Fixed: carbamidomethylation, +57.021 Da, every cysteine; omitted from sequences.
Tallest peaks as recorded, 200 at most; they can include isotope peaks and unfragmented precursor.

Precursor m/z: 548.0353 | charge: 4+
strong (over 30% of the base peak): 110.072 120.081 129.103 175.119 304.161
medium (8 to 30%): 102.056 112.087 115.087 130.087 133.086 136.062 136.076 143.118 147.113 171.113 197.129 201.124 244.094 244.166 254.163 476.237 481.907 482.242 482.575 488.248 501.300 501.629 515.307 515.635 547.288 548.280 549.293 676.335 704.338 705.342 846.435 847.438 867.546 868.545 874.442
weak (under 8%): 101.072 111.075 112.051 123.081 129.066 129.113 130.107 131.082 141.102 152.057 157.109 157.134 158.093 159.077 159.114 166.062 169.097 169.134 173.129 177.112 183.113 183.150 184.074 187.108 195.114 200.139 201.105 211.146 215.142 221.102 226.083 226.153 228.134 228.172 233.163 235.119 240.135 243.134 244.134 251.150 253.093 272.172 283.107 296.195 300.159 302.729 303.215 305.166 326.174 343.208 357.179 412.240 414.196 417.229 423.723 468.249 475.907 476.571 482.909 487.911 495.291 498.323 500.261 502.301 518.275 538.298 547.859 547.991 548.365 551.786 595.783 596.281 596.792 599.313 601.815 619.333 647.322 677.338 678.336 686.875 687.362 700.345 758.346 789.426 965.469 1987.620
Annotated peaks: y(1)+ +R 175.119, y(2)+ +E 304.161, y(5)+ +EKD 676.335, y(6)+ +L 789.426, y(7)+ +G 846.435, y(7)++ 423.723, y(10)++ +ENI 601.815, y(12)++ +GL 686.875, b(2)+ +RP 254.163, b(3)+ +Y 417.229, b(4)+ +T 518.275, b(5)+ +E 647.322, b(6)+ +G 704.338, b(8)+ +LG 874.442, y(1)-H2O+ 157.109, y(1)-NH3+ 158.093, b(4)-H2O+ 500.261, a(1)+ 129.113, internal GLG 228.134, internal EGL 300.159, internal LEN 357.179, imm(E) 102.056, imm(R-NH3) 112.087, imm(Y) 136.076, y(2)+ 13C 305.166, y(5)+ 13C 677.338, y(5)+ 13C2 678.336, b(6)+ 13C 705.342, y(7)+ 13C 847.438
First choice: RPYTEGLGLENIGLEKDER
Estimated confidence: almost certain, 99%
Mods: none
Monoisotopic mass: 2188.1124 Da
Explained intensity: 27%
Cleavages seen: 13 of 18
Protein: Dihydrolipoyl dehydrogenase (NCU02407, Q7S477)
Taxon: Neurospora crassa
Observed mass: 2188.112 Da
Residues the ladder does not order: R1-P2, E10-I12, E15-D17

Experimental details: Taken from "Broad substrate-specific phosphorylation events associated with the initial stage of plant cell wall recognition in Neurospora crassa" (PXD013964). The biological source of the sample is Neurospora crassa. The sample: strain: FGSC 2489; genotype: wild type; medium: Vogel's salts, pre-grown on 2% sucrose; treatment: D-xylose; dose: 2 mM; time: 2 minute; extract: IMAC phosphopeptide enrichment. Peptides were produced with trypsin as the protease. Instrument = Q Exactive.